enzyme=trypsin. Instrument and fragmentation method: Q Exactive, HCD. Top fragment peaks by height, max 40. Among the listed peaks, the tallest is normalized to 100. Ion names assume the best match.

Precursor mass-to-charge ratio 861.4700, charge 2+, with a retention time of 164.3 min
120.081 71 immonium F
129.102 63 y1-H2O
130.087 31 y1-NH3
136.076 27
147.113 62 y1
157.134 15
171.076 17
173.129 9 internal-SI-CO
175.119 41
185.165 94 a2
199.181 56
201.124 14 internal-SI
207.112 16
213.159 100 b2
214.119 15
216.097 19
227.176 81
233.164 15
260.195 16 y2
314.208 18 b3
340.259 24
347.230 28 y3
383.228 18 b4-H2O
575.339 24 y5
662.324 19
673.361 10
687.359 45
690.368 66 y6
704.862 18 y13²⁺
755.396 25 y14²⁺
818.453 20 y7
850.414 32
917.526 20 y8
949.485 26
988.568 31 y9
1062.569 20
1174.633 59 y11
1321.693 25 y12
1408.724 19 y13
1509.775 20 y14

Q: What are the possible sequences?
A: VLTSFGEAVKN[Deamidated]LDSIK
Estimated confidence: 0.99

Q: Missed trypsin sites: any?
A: 1 left uncut: after K10.

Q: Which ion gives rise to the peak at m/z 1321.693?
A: It is y12 at m/z 1321.693: the last 12 residues (FGEAVKNLDSIK), charge 1+.

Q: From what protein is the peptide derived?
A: Hemoglobin subunit beta (LOC100222646, A0A674HT86), residues 227 to 242; it is shared, with other genes numbering 2.